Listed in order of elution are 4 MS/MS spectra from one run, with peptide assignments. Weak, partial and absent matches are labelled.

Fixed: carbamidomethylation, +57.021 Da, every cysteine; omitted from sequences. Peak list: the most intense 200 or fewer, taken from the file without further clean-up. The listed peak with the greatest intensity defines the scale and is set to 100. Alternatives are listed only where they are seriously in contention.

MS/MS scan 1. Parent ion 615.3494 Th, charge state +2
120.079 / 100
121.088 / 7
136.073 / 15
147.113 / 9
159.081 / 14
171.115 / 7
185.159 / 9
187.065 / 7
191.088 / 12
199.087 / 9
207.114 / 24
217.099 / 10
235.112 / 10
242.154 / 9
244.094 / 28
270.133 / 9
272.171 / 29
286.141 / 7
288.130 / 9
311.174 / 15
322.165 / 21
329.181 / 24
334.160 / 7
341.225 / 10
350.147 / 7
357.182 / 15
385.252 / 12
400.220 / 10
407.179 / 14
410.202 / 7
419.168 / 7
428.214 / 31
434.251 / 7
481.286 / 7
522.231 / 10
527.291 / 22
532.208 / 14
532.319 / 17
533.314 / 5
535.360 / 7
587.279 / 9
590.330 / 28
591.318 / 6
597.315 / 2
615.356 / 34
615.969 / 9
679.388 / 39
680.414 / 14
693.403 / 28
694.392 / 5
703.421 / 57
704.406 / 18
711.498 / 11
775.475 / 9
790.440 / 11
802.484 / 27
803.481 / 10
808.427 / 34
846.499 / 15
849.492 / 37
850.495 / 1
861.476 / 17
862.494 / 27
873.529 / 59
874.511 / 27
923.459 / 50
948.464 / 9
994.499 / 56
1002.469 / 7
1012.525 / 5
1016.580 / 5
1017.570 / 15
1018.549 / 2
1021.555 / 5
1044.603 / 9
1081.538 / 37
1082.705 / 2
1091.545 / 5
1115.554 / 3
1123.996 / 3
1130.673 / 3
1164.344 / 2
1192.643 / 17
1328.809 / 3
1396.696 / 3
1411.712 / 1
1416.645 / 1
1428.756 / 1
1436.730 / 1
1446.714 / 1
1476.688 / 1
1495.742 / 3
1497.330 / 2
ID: no confident match

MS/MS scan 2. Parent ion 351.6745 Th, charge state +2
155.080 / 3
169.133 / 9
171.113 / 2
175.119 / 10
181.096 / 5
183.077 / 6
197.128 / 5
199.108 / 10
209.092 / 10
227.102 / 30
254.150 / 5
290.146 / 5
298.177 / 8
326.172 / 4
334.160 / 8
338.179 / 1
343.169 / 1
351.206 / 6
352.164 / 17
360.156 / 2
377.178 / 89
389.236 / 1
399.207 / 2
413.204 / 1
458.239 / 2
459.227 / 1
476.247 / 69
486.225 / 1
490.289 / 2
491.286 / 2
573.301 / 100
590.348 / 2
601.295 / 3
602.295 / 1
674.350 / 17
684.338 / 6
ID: unidentified

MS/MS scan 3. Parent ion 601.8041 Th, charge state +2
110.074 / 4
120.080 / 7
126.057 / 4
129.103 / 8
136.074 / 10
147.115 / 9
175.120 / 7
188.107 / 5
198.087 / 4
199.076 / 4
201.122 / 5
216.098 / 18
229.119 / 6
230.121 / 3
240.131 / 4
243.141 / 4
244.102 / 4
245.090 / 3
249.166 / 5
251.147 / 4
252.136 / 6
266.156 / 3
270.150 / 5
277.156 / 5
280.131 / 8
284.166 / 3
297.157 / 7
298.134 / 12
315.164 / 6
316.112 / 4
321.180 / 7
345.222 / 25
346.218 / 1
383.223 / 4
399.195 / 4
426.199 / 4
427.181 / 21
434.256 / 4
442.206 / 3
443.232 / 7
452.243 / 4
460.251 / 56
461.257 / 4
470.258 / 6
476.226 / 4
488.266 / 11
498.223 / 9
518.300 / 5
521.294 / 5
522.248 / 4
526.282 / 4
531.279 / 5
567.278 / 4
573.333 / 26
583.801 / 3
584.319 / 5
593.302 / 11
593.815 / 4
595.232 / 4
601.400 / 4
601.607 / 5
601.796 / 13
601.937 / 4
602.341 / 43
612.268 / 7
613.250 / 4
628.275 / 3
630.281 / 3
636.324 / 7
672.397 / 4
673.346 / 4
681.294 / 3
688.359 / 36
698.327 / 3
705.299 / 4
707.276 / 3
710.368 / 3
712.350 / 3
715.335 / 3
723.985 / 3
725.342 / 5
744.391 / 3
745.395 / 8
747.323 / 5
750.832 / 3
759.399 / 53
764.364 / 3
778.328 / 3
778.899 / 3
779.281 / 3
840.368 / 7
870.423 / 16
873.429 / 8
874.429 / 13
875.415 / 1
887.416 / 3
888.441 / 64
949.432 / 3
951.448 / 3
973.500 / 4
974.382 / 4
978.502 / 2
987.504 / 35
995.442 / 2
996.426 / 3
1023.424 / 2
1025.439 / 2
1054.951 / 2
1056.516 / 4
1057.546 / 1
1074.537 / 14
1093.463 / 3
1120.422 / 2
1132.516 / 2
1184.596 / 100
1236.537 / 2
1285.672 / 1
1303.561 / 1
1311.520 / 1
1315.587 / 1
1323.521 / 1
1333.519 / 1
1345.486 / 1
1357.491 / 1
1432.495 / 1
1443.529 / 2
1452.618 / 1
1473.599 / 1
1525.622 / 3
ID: QSLDAALEEAR (highly likely)
Molecular formula: C49H83N15O20; Calculated mass: 1201.5939 Da; Error: -0.2 ppm; Explained intensity: 23%
Assignments: 175.120 = y1, 198.087 = b2-18, 216.098 = b2, 426.199 = b4-18, 427.181 = b4-17, 498.223 = b5-17, 593.302 = precursor-17^2, 688.359 = y6, 759.399 = y7, 874.429 = y8, 987.504 = y9, 1056.516 = y10-18, 1074.537 = y10

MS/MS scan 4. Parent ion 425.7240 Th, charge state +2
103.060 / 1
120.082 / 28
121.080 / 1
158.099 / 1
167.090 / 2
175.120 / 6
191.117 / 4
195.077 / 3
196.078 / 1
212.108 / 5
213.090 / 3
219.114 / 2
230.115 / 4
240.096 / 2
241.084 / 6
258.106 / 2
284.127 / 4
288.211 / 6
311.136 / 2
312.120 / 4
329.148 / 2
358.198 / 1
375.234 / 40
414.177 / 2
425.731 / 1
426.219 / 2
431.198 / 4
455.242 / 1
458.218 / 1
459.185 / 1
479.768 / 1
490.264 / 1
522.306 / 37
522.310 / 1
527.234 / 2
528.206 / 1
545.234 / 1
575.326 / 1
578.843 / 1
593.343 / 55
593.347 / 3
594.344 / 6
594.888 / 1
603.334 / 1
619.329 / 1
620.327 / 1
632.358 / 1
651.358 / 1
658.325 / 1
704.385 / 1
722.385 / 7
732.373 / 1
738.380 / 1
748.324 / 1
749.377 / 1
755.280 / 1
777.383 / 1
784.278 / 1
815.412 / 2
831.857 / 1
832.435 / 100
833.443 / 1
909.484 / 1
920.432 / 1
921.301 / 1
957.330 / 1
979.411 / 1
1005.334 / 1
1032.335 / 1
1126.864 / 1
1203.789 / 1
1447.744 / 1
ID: QEAFSIR (highly likely)
Molecular formula: C37H59N11O12; Calculated mass: 849.4345 Da; Error: -1.2 ppm; Explained intensity: 55%; Protein: Desmoplakin (DSP, P15924)
Assignments: 120.082 = Imm-F, 175.120 = y1, 191.117 = internal AF-28, 219.114 = internal AF, 230.115 = a2, 240.096 = b2-18, 241.084 = b2-17, 258.106 = b2, 311.136 = b3-18, 312.120 = b3-17, 329.148 = b3, 375.234 = y3, 459.185 = b4-17, 522.306 = y4, 545.234 = b5-18, 575.326 = y5-18, 593.343 = y5, 594.344 = y5 isotope, 658.325 = b6-18, 722.385 = y6

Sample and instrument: The study covers Homo sapiens and Trypanosoma cruzi cruzi. The study develops an affinity chromatography protocol to deplete glycoproteins, albumin and immunoglobulins from mucinous pseudomyxoma peritonei tumours so that their proteome can be measured. Soft and hard mucin samples from low- and high-grade tumours were compared with control appendix and normal colon tissue by SWATH label-free quantification. The digesting enzyme was trypsin. The mass spectrometer was TripleTOF 6600.